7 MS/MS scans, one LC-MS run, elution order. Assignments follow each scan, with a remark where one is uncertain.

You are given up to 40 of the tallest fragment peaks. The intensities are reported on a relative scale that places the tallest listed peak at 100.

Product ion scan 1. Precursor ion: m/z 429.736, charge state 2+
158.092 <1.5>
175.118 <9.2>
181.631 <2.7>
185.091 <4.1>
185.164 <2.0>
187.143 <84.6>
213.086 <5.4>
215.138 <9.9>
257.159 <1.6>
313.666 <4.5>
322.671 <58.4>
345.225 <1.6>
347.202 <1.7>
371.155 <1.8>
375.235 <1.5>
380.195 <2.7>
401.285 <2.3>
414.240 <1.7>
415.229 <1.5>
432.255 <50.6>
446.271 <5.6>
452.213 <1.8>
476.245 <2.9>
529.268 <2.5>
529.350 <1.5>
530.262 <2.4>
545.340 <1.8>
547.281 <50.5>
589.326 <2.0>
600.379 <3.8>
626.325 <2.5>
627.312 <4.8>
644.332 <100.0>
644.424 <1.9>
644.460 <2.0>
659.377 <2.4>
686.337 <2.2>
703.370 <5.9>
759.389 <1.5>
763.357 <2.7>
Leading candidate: TLPDGTVR [confident]
From protein: V-type proton ATPase subunit B (VMA2, P16140); Specificity: one end was not made by the enzyme
Explained peaks:
158.092 <1.5> [y1-NH3]
175.118 <9.2> [y1]
181.631 <2.7> [none]
185.091 <4.1> [internal PD-CO]
185.164 <2.0> [none]
187.143 <84.6> [a2]
213.086 <5.4> [internal PD]
215.138 <9.9> [b2]
257.159 <1.6> [y2-NH3]
313.666 <4.5> [y6-H2O²⁺]
322.671 <58.4> [y6²⁺]
345.225 <1.6> [none]
347.202 <1.7> [none]
371.155 <1.8> [internal PDGT]
375.235 <1.5> [y3]
380.195 <2.7> [none]
401.285 <2.3> [none]
414.240 <1.7> [y4-H2O]
415.229 <1.5> [y4-NH3]
432.255 <50.6> [y4]
446.271 <5.6> [none]
452.213 <1.8> [none]
476.245 <2.9> [none]
529.268 <2.5> [y5-H2O]
529.350 <1.5> [none]
530.262 <2.4> [none]
545.340 <1.8> [none]
547.281 <50.5> [y5]
589.326 <2.0> [none]
600.379 <3.8> [none]
626.325 <2.5> [y6-H2O]
627.312 <4.8> [y6-NH3]
644.332 <100.0> [y6]
644.424 <1.9> [none]
644.460 <2.0> [none]
659.377 <2.4> [none]
686.337 <2.2> [none]
703.370 <5.9> [none]
759.389 <1.5> [none]
763.357 <2.7> [none]

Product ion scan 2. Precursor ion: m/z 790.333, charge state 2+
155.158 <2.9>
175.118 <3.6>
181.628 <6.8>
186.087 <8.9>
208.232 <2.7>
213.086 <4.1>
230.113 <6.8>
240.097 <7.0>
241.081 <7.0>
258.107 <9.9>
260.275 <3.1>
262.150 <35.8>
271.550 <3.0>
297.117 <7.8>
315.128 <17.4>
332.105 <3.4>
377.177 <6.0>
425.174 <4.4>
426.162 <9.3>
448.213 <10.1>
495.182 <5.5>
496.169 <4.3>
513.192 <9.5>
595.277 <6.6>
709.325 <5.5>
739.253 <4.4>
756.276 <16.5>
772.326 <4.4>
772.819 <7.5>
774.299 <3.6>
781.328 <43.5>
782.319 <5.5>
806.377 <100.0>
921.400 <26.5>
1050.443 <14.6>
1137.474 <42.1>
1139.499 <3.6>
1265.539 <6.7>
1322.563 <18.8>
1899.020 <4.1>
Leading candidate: QEGQSEDPNFADSR [confident]
From protein: Alpha-soluble NSF attachment protein (SEC17, P32602); Specificity: one end was not made by the enzyme
Explained peaks:
155.158 <2.9> [none]
175.118 <3.6> [y1]
181.628 <6.8> [none]
186.087 <8.9> [internal GQ]
208.232 <2.7> [none]
213.086 <4.1> [internal DP]
230.113 <6.8> [a2]
240.097 <7.0> [b2-H2O]
241.081 <7.0> [b2-NH3]
258.107 <9.9> [b2]
260.275 <3.1> [none]
262.150 <35.8> [y2]
271.550 <3.0> [none]
297.117 <7.8> [b3-H2O]
315.128 <17.4> [b3]
332.105 <3.4> [internal SED]
377.177 <6.0> [y3]
425.174 <4.4> [b4-H2O]
426.162 <9.3> [b4-NH3]
448.213 <10.1> [y4]
495.182 <5.5> [none]
496.169 <4.3> [none]
513.192 <9.5> [b5-NH3]
595.277 <6.6> [y5]
709.325 <5.5> [y6]
739.253 <4.4> [none]
756.276 <16.5> [b7-H2O]
772.326 <4.4> [none]
772.819 <7.5> [none]
774.299 <3.6> [none]
781.328 <43.5> [p-H2O²⁺]
782.319 <5.5> [none]
806.377 <100.0> [y7]
921.400 <26.5> [y8]
1050.443 <14.6> [y9]
1137.474 <42.1> [y10]
1139.499 <3.6> [none]
1265.539 <6.7> [y11]
1322.563 <18.8> [y12]
1899.020 <4.1> [none]

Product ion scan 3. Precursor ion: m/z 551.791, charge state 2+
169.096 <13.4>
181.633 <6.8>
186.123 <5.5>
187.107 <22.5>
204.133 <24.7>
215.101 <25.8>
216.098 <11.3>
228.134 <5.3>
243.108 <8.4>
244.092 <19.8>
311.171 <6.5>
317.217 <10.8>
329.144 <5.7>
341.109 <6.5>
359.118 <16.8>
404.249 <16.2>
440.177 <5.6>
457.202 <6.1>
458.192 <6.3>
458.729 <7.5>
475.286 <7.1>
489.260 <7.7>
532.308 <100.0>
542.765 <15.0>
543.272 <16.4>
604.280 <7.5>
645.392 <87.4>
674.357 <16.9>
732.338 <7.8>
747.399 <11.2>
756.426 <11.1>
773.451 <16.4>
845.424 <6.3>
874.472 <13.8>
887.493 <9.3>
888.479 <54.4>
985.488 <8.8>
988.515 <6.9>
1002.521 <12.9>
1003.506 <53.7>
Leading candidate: VDN(+0.98)QIGASIGK [leaning]; else VDNQIGASIGK via the M+1 peak [doubtful]
The extra dalton could be deamidation or an isotope peak.
From protein: V-type proton ATPase subunit C (VMA5, P31412)
Explained peaks for the first candidate:
169.096 <13.4> [none]
181.633 <6.8> [none]
186.123 <5.5> [y2-H2O]
187.107 <22.5> [a2]
204.133 <24.7> [y2]
215.101 <25.8> [b2]
216.098 <11.3> [internal GAS]
228.134 <5.3> [none]
243.108 <8.4> [none]
244.092 <19.8> [internal N(+0.98)Q]
311.171 <6.5> [none]
317.217 <10.8> [y3]
329.144 <5.7> [none]
341.109 <6.5> [none]
359.118 <16.8> [internal DN(+0.98)Q]
404.249 <16.2> [y4]
440.177 <5.6> [b4-H2O]
457.202 <6.1> [none]
458.192 <6.3> [b4]
458.729 <7.5> [none]
475.286 <7.1> [y5]
489.260 <7.7> [none]
532.308 <100.0> [y6]
542.765 <15.0> [none]
543.272 <16.4> [p-NH3²⁺]
604.280 <7.5> [none]
645.392 <87.4> [y7]
674.357 <16.9> [none]
732.338 <7.8> [none]
747.399 <11.2> [none]
756.426 <11.1> [y8-NH3]
773.451 <16.4> [y8]
845.424 <6.3> [none]
874.472 <13.8> [none]
887.493 <9.3> [none]
888.479 <54.4> [y9]
985.488 <8.8> [y10-H2O]
988.515 <6.9> [none]
1002.521 <12.9> [none]
1003.506 <53.7> [y10]

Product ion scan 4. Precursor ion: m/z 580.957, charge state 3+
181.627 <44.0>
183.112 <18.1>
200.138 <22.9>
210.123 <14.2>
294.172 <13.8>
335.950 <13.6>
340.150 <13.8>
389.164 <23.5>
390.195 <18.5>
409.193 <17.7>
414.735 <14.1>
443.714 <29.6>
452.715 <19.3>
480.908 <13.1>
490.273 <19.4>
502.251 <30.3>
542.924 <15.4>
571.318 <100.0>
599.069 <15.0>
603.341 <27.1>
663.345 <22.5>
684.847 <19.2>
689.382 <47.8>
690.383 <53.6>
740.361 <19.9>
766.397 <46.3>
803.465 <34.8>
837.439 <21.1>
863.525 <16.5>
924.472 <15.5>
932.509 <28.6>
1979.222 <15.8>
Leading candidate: NHHLLSDSAYEDLVK [fairly confident]
From protein: Nuclear migration protein NUM1 (NUM1, Q00402); Specificity: one end was not made by the enzyme
Explained peaks:
181.627 <44.0> [none]
183.112 <18.1> [none]
200.138 <22.9> [none]
210.123 <14.2> [none]
294.172 <13.8> [none]
335.950 <13.6> [none]
340.150 <13.8> [none]
389.164 <23.5> [b3]
390.195 <18.5> [none]
409.193 <17.7> [none]
414.735 <14.1> [none]
443.714 <29.6> [b8-H2O²⁺]
452.715 <19.3> [b8²⁺]
480.908 <13.1> [none]
490.273 <19.4> [none]
502.251 <30.3> [b4]
542.924 <15.4> [none]
571.318 <100.0> [none]
599.069 <15.0> [none]
603.341 <27.1> [y5]
663.345 <22.5> [none]
684.847 <19.2> [none]
689.382 <47.8> [none]
690.383 <53.6> [none]
740.361 <19.9> [none]
766.397 <46.3> [y6]
803.465 <34.8> [none]
837.439 <21.1> [y7]
863.525 <16.5> [none]
924.472 <15.5> [y8]
932.509 <28.6> [none]
1979.222 <15.8> [none]

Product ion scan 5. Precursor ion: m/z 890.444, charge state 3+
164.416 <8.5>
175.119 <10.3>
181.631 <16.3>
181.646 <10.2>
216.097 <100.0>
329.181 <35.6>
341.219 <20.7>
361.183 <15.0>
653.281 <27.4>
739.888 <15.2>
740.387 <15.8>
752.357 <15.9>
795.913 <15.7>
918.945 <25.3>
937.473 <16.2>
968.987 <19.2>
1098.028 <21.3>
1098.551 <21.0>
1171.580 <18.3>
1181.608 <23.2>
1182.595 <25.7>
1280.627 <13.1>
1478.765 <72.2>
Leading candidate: SQIFSTAVDNQPTVMIK(+57.02)VYEGER [tentative]
Explained peaks:
164.416 <8.5> [none]
175.119 <10.3> [y1]
181.631 <16.3> [none]
181.646 <10.2> [none]
216.097 <100.0> [b2]
329.181 <35.6> [b3]
341.219 <20.7> [none]
361.183 <15.0> [y3]
653.281 <27.4> [y5]
739.888 <15.2> [y12²⁺]
740.387 <15.8> [y12²⁺+i]
752.357 <15.9> [y6]
795.913 <15.7> [none]
918.945 <25.3> [none]
937.473 <16.2> [y7]
968.987 <19.2> [none]
1098.028 <21.3> [none]
1098.551 <21.0> [none]
1171.580 <18.3> [none]
1181.608 <23.2> [y9]
1182.595 <25.7> [none]
1280.627 <13.1> [none]
1478.765 <72.2> [y12]

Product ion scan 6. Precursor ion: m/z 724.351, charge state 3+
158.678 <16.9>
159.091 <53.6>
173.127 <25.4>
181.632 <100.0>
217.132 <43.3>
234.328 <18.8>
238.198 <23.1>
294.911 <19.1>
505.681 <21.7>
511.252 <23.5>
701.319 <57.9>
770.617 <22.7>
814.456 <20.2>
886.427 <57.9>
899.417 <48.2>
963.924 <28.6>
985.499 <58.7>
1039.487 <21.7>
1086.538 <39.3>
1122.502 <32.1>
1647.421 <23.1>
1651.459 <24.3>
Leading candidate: SINRDDPTWTVDLFNSYK [fairly confident]
From protein: 1,3-beta-glucanosyltransferase GAS1 (GAS1, P22146); Specificity: one end was not made by the enzyme
Explained peaks:
158.678 <16.9> [none]
159.091 <53.6> [imm(W)]
173.127 <25.4> [a2]
181.632 <100.0> [none]
217.132 <43.3> [none]
234.328 <18.8> [none]
238.198 <23.1> [none]
294.911 <19.1> [none]
505.681 <21.7> [none]
511.252 <23.5> [y4]
701.319 <57.9> [b6]
770.617 <22.7> [none]
814.456 <20.2> [none]
886.427 <57.9> [y7]
899.417 <48.2> [b8]
963.924 <28.6> [none]
985.499 <58.7> [y8]
1039.487 <21.7> [none]
1086.538 <39.3> [y9]
1122.502 <32.1> [none]
1647.421 <23.1> [none]
1651.459 <24.3> [none]

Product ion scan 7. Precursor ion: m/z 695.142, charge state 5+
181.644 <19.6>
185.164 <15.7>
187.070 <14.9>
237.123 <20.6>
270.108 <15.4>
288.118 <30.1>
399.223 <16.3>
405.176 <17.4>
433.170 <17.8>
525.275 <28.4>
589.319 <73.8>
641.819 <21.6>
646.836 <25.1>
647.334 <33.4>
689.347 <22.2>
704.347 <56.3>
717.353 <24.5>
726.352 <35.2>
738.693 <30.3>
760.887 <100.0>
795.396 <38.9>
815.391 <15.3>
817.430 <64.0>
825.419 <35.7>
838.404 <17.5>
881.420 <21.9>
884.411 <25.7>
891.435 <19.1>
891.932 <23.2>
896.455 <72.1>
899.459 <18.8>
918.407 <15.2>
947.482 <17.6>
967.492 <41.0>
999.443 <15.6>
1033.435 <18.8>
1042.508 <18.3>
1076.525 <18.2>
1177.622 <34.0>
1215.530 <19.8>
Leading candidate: VINDAFGIEEGLMTTVHSMTATQK(+57.02)TVDGPSHK [doubtful]
Explained peaks:
181.644 <19.6> [none]
185.164 <15.7> [a2]
187.070 <14.9> [none]
237.123 <20.6> [none]
270.108 <15.4> [none]
288.118 <30.1> [none]
399.223 <16.3> [none]
405.176 <17.4> [none]
433.170 <17.8> [none]
525.275 <28.4> [y5]
589.319 <73.8> [none]
641.819 <21.6> [none]
646.836 <25.1> [none]
647.334 <33.4> [none]
689.347 <22.2> [none]
704.347 <56.3> [none]
717.353 <24.5> [b7]
726.352 <35.2> [none]
738.693 <30.3> [y20³⁺]
760.887 <100.0> [none]
795.396 <38.9> [y22³⁺]
815.391 <15.3> [none]
817.430 <64.0> [none]
825.419 <35.7> [none]
838.404 <17.5> [y23³⁺]
881.420 <21.9> [y24³⁺]
884.411 <25.7> [none]
891.435 <19.1> [y16²⁺]
891.932 <23.2> [y16²⁺+i]
896.455 <72.1> [none]
899.459 <18.8> [none]
918.407 <15.2> [none]
947.482 <17.6> [none]
967.492 <41.0> [none]
999.443 <15.6> [none]
1033.435 <18.8> [none]
1042.508 <18.3> [none]
1076.525 <18.2> [none]
1177.622 <34.0> [none]
1215.530 <19.8> [none]

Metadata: The material is from Saccharomyces cerevisiae. The study asks which proteins, especially retromer cargoes, accumulate in the vacuole when the retromer subunit Vps35 is missing. Vacuoles were isolated from wild-type and vps35 deletion budding yeast grown to stationary phase and compared by label-free proteomics. Vacuole isolation from stationary-phase cells; digestion with the Preomics iST kit; label-free DDA on an Orbitrap Eclipse with FAIMS (-45/-65 V); Proteome Discoverer search against UniProt yeast, 1% FDR. Digestion was done with trypsin. Run on Orbitrap Eclipse, fragmented with HCD.